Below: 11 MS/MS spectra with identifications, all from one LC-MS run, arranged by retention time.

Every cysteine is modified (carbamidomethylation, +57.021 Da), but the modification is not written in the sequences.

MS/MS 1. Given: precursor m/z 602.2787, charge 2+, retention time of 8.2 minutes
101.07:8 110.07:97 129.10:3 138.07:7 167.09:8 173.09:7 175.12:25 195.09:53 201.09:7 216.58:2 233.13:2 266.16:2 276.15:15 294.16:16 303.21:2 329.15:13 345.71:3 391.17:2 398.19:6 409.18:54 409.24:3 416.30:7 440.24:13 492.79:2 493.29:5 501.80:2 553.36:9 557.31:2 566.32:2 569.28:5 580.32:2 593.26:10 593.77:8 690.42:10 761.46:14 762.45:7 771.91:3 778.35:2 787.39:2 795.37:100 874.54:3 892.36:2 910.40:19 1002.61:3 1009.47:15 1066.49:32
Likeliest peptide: HGVDPEEAGHR
Estimated confidence: near certain, 99%
Alternatives: none found
Annotation: 110.07 = Imm-H, 167.09 = a2, 173.09 = int EA-CO, 175.12 = y1, 195.09 = b2, 201.09 = int EA, 266.16 = a3, 276.15 = b3-H2O, 294.16 = b3, 391.17 = b4-H2O, 398.19 = y7(2+), 409.18 = b4, 440.24 = y4, 569.28 = y5, 593.77 = p-NH3(2+), 778.35 = y7-NH3, 795.37 = y7, 910.40 = y8, 1009.47 = y9, 1066.49 = y10

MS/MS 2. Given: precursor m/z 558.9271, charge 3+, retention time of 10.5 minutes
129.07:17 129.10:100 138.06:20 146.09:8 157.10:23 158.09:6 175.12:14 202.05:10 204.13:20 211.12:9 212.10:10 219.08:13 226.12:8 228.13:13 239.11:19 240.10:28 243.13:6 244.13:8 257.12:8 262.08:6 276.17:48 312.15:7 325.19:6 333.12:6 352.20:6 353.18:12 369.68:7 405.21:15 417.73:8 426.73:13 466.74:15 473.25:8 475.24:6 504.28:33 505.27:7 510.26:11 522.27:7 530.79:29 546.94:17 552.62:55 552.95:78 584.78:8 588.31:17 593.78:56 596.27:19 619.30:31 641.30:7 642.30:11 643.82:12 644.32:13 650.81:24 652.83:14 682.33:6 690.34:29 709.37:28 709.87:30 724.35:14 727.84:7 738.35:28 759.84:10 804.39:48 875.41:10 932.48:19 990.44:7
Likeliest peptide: GVAM(+15.99)NPVDHPHGGGEGK
Estimated confidence: near certain, 99%
Alternatives: none found
Annotation: 129.10 = a2, 157.10 = b2, 204.13 = y2, 228.13 = b3, 312.15 = int PVD, 333.12 = int AM(+15.99)N, 369.68 = y8(2+), 584.78 = y12-H2O(2+), 593.78 = y12(2+), 641.30 = y7, 650.81 = y13(2+), 727.84 = y15-CH4SO(2+), 738.35 = y8, 759.84 = y15(2+), 875.41 = y9, 990.44 = y10
Further peaks fit a co-eluting peptide: QQLEDKKNADVETR (3+), giving 175.12 = y1, 257.12 = b2, 276.17 = y2, 405.21 = y3, 619.30 = y5, 690.34 = y6, 804.39 = y7, 932.48 = y8

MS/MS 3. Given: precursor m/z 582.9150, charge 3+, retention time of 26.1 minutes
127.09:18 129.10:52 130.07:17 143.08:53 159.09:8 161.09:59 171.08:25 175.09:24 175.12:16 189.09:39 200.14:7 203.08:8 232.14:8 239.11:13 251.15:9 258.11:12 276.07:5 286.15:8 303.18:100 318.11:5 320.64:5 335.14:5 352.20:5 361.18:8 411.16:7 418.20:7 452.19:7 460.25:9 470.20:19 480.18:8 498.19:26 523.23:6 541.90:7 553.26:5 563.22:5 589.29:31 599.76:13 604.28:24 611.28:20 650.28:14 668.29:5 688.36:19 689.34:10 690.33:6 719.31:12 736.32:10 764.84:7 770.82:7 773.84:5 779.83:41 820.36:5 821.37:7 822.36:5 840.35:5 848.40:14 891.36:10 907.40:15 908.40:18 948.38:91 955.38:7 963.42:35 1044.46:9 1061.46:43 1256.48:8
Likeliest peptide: STSGDTHLGGDDWDQR
Estimated confidence: near certain, 99%
Alternatives: none found
Annotation: 159.09 = Imm-W, 161.09 = a2, 171.08 = b2-H2O, 175.12 = y1, 189.09 = b2, 239.11 = int TH, 251.15 = int HL, 258.11 = b3-H2O, 286.15 = y2-NH3, 303.18 = y2, 352.20 = int THL, 411.16 = int GDTH, 418.20 = y3, 563.22 = b12-H2O(2+), 599.76 = y10(2+), 604.28 = y4, 650.28 = y11(2+), 719.31 = y5, 736.32 = y13(2+), 770.82 = y14-H2O(2+), 779.83 = y14(2+), 891.36 = y7, 948.38 = y8, 1061.46 = y9

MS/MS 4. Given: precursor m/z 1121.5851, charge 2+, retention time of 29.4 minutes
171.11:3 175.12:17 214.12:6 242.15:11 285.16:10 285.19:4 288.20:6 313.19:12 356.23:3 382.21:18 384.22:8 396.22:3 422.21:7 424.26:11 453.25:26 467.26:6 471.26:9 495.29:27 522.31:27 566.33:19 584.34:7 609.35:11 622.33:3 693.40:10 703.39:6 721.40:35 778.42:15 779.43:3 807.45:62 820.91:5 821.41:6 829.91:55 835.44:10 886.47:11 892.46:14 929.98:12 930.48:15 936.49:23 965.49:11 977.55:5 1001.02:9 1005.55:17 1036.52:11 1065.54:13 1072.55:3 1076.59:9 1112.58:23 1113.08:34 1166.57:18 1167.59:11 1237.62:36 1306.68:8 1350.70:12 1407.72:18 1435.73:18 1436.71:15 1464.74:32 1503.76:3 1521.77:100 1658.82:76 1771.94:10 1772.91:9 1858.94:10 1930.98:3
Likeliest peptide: VAAAASIHGGGIATEEPTSPHLR
Estimated confidence: near certain, 99%
Alternatives: none found
Annotation: 171.11 = b2, 175.12 = y1, 214.12 = int AAA, 242.15 = b3, 285.16 = int AAAA, 285.19 = a4, 288.20 = y2, 313.19 = b4, 356.23 = a5, 384.22 = b5, 453.25 = b6-H2O, 471.26 = b6, 522.31 = y4, 566.33 = b7-H2O, 584.34 = b7, 609.35 = y5, 693.40 = a8, 703.39 = b8-H2O, 721.40 = b8, 778.42 = b9, 807.45 = y7, 820.91 = y16-H2O(2+), 821.41 = y16-H2O(2+) 13C, 829.91 = y16(2+), 835.44 = b10, 886.47 = y17(2+), 892.46 = b11, 929.98 = y18(2+), 930.48 = y18(2+) 13C, 936.49 = y8, 965.49 = y19(2+), 977.55 = a12, 1001.02 = y20(2+), 1005.55 = b12, 1036.52 = y21(2+), 1065.54 = y9, 1076.59 = b13, 1112.58 = p-H2O(2+), 1113.08 = p-NH3(2+), 1166.57 = y10, 1237.62 = y11, 1306.68 = b15, 1350.70 = y12, 1407.72 = y13, 1435.73 = b16, 1464.74 = y14, 1503.76 = y15-H2O, 1521.77 = y15, 1658.82 = y16, 1858.94 = y18

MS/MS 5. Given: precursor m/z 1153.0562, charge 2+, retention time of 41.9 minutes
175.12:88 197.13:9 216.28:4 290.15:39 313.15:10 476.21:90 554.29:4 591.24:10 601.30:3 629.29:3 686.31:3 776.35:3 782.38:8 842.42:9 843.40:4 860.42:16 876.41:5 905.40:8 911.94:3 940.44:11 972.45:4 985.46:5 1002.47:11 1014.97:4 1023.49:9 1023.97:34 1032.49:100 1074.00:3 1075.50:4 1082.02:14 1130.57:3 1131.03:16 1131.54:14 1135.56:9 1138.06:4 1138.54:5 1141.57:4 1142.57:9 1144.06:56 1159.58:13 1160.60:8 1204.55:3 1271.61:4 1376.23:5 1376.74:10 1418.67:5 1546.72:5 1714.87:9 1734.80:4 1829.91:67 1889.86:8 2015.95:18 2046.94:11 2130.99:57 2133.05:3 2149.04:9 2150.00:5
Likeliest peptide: AAVPSGASTGAFEAVELRDGEDR
Estimated confidence: near certain, 99%
Alternatives: none found
Annotation: 175.12 = y1, 197.13 = int VP, 290.15 = y2, 313.15 = int PSGA, 476.21 = y4, 554.29 = b7, 591.24 = y5, 782.38 = y14(2+), 842.42 = y7-H2O, 843.40 = y7-NH3, 860.42 = y7, 876.41 = y16(2+), 911.94 = y17(2+), 940.44 = y18(2+), 972.45 = y8-NH3, 1023.49 = y20-H2O(2+), 1023.97 = y20-NH3(2+), 1032.49 = y20(2+), 1082.02 = y21(2+), 1141.57 = y10-H2O, 1144.06 = p-H2O(2+), 1159.58 = y10, 1418.67 = y12-NH3, 1546.72 = y14-NH3, 1714.87 = b18, 1734.80 = y16-NH3, 1829.91 = b19, 2015.95 = b21, 2046.94 = y20-NH3, 2130.99 = b22

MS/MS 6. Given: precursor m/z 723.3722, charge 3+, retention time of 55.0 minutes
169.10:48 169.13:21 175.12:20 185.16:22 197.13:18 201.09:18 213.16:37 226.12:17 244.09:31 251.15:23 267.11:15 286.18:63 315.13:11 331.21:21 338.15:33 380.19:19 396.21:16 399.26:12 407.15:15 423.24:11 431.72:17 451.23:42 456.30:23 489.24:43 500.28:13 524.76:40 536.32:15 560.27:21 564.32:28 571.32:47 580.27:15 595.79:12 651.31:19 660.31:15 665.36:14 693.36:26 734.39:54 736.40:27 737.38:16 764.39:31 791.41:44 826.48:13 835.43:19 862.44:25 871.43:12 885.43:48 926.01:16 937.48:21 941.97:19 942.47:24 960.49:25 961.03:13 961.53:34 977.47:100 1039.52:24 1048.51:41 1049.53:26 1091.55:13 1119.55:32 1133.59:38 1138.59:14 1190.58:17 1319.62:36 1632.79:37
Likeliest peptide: RITEAYGADAAAEIAEHLPAV
Estimated confidence: near certain, 99%
Alternatives: none found
Annotation: 169.10 = int PA, 201.09 = int EA, 244.09 = int GAD, 251.15 = int HL, 267.11 = int EH, 286.18 = y3, 315.13 = int GADA, 338.15 = int AEH, 380.19 = int EHL, 396.21 = b7(2+), 399.26 = y4, 407.15 = int YGAD, 431.72 = b8(2+), 451.23 = int IAEH, 489.24 = b9(2+), 500.28 = b4, 524.76 = b10(2+), 536.32 = y5, 560.27 = b11(2+), 571.32 = b5, 595.79 = b12(2+), 651.31 = b13-H2O(2+), 660.31 = b13(2+), 665.36 = y6, 734.39 = b6, 736.40 = y7, 791.41 = b7, 862.44 = b8, 885.43 = b17(2+), 941.97 = b18(2+), 942.47 = b18(2+) 13C, 977.47 = b9, 1048.51 = b10, 1091.55 = a11, 1119.55 = b11, 1190.58 = b12, 1319.62 = b13, 1632.79 = b16

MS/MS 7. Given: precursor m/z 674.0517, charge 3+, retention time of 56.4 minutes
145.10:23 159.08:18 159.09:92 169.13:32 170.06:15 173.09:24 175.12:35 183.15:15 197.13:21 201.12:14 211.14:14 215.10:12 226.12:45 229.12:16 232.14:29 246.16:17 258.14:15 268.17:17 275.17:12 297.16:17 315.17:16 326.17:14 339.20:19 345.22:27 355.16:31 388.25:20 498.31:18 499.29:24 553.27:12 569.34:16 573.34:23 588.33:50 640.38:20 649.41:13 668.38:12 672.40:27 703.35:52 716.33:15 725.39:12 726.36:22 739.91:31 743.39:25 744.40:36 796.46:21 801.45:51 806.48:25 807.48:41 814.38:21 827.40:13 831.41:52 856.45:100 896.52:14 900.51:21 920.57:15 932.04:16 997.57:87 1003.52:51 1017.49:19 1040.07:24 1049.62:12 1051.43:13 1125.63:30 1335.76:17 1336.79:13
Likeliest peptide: SAVGVASLPLGAPVEVEVVAR
Estimated confidence: near certain, 99%
Alternatives: none found
Annotation: 159.08 = b2, 175.12 = y1, 226.12 = int GAP, 246.16 = y2, 258.14 = b3, 268.17 = int PLG, 297.16 = b4-H2O, 315.17 = b4, 326.17 = int PVE, 339.20 = int PLGA, 345.22 = y3, 499.29 = y9(2+), 573.34 = y5, 668.38 = y13(2+), 672.40 = y6, 801.45 = y7, 900.51 = y8, 997.57 = y9, 1125.63 = y11, 1335.76 = y13
Further peaks fit a co-eluting peptide: RILDAATDFWQDGWIGR (3+), giving 232.14 = y2, 498.31 = b4, 569.34 = b5, 588.33 = y5, 640.38 = b6, 703.35 = y6, 831.41 = y7, 856.45 = b8, 1003.52 = b9, 1017.49 = y8

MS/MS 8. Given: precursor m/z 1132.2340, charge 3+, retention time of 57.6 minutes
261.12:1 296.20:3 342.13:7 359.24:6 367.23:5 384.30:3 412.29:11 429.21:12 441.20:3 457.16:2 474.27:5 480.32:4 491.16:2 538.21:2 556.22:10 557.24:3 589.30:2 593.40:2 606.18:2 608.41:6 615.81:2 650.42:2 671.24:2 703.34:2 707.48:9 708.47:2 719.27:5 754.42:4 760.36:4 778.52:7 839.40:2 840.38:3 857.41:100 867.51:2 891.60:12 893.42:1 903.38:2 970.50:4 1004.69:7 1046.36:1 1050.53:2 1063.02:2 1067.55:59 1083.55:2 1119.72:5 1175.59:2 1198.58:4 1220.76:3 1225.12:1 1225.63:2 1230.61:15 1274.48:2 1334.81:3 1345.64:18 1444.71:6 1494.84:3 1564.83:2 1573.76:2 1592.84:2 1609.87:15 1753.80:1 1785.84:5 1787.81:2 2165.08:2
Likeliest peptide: KLGIPVVAILDTNCDPDEVDYPIPGNDDAIR
Estimated confidence: near certain, 99%
Alternatives: none found
Annotation: 261.12 = int YP, 296.20 = b6-NH3(2+), 342.13 = int PDE, 359.24 = y3, 367.23 = int GIPV, 384.30 = a4, 412.29 = b4, 429.21 = y8(2+), 441.20 = int PDEV, 457.16 = int DPDE, 474.27 = y4, 480.32 = int PVVAI, 491.16 = int DTNC, 556.22 = int PDEVD, 589.30 = y5, 593.40 = int PVVAIL, 608.41 = b6, 615.81 = y11(2+), 703.34 = y6, 707.48 = b7, 760.36 = y7, 778.52 = b8, 839.40 = y8-H2O, 840.38 = y8-NH3, 857.41 = y8, 891.60 = b9, 893.42 = y16(2+), 970.50 = y9, 1004.69 = b10, 1050.53 = y10-NH3, 1067.55 = y10, 1119.72 = b11, 1220.76 = b12, 1230.61 = y11, 1334.81 = b13, 1345.64 = y12, 1444.71 = y13, 1494.84 = b14, 1573.76 = y14, 1592.84 = b15-NH3, 1609.87 = b15, 1785.84 = y16, 2165.08 = b20

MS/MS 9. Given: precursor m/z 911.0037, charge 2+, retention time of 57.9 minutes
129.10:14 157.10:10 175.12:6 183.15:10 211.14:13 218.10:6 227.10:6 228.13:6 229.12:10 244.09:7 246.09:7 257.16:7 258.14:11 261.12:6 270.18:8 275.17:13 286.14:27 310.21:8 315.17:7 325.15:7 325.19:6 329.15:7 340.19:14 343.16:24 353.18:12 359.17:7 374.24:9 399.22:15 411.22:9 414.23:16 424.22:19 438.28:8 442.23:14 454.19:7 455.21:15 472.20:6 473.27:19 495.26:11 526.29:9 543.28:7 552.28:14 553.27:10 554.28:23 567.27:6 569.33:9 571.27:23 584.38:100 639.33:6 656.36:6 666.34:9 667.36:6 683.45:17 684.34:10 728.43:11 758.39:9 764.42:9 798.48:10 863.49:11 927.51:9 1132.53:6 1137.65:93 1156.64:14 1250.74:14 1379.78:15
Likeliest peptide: GDLGVELPLEDVPLVQK
Estimated confidence: near certain, 99%
Alternatives: none found
Annotation: 129.10 = y1-H2O, 157.10 = int GV, 183.15 = int LP-CO, 211.14 = int LP, 228.13 = int VQ, 229.12 = int DL, 257.16 = y2-H2O, 258.14 = a3, 270.18 = int LGV, 275.17 = y2, 286.14 = b3, 310.21 = int VPL, 315.17 = a4, 325.15 = b4-H2O, 340.19 = int ELP, 343.16 = b4, 374.24 = y3, 399.22 = int LGVE, 414.23 = a5, 424.22 = b5-H2O, 438.28 = int PLVQ, 442.23 = b5, 455.21 = int PLED, 543.28 = a6, 553.27 = b6-H2O, 554.28 = int PLEDV, 569.33 = y10(2+), 571.27 = b6, 584.38 = y5, 666.34 = b7-H2O, 683.45 = y6, 798.48 = y7, 927.51 = y8, 1137.65 = y10, 1250.74 = y11, 1379.78 = y12

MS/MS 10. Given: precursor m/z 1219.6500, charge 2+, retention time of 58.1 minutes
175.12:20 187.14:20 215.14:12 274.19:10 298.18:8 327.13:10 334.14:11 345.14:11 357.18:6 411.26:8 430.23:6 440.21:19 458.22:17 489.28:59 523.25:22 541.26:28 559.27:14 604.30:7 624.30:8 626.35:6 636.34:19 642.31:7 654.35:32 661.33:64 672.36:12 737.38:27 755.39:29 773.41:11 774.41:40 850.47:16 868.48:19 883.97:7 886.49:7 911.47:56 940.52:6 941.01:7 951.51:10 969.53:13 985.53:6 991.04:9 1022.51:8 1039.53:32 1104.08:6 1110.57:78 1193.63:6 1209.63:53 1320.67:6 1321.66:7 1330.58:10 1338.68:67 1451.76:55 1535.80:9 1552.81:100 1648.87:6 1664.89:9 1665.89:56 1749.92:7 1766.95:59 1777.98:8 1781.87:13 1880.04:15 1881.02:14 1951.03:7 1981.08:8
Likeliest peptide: TIGGETLTLTLEVAQHIGDNTVR
Estimated confidence: near certain, 99%
Alternatives: none found
Annotation: 175.12 = y1, 187.14 = a2, 215.14 = b2, 274.19 = y2, 345.14 = int GGET, 357.18 = int IGGE, 430.23 = a5, 440.21 = b5-H2O, 458.22 = b5, 489.28 = y4, 541.26 = b6-H2O, 559.27 = b6, 604.30 = y5, 654.35 = b7-H2O, 661.33 = y6, 672.36 = b7, 755.39 = b8-H2O, 773.41 = b8, 774.41 = y7, 868.48 = b9-H2O, 883.97 = y16(2+), 886.49 = b9, 911.47 = y8, 940.52 = y17(2+), 969.53 = b10-H2O, 991.04 = y18(2+), 1022.51 = y9-NH3, 1039.53 = y9, 1104.08 = y21-NH3(2+), 1110.57 = y10, 1209.63 = y11, 1320.67 = y12-H2O, 1321.66 = y12-NH3, 1338.68 = y12, 1451.76 = y13, 1552.81 = y14, 1648.87 = y15-NH3, 1664.89 = b16, 1665.89 = y15, 1749.92 = y16-NH3, 1766.95 = y16, 1777.98 = b17, 1880.04 = y17, 1981.08 = y18

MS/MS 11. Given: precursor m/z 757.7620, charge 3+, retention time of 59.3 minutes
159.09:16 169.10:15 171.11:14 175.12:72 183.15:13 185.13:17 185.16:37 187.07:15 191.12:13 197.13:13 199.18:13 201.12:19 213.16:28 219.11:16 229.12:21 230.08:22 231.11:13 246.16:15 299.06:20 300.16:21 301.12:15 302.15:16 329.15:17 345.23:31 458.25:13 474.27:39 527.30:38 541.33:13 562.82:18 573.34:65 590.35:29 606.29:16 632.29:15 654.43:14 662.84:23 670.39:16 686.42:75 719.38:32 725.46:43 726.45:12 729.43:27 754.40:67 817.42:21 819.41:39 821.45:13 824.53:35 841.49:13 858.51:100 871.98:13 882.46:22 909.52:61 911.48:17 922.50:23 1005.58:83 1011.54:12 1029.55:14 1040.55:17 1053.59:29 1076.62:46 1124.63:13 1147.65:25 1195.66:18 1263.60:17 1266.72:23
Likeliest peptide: KILADLAVNDAAAFTALVEVAR
Estimated confidence: near certain, 99%
Alternatives: none found
Annotation: 171.11 = int AV, 175.12 = y1, 185.13 = int LA, 185.16 = int LV-CO, 187.07 = int AD, 191.12 = int AF-CO, 201.12 = int DL-CO, 213.16 = int LV, 219.11 = int AF, 229.12 = int DL, 230.08 = int ND, 246.16 = y2, 300.16 = int LAD, 301.12 = int NDA, 329.15 = int VND, 345.23 = y3, 474.27 = y4, 527.30 = b10(2+), 541.33 = b5, 562.82 = b11(2+), 573.34 = y5, 654.43 = b6, 686.42 = y6, 725.46 = b7, 824.53 = b8, 841.49 = y8-NH3, 858.51 = y8, 1005.58 = y9, 1053.59 = b10, 1076.62 = y10, 1124.63 = b11, 1147.65 = y11, 1195.66 = b12, 1266.72 = b13

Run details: Material from Frankia alni ACN14a was analysed. Sample details: strain: ACN14a. Protein cleavage by trypsin. What were the spectra measured on? Q Exactive.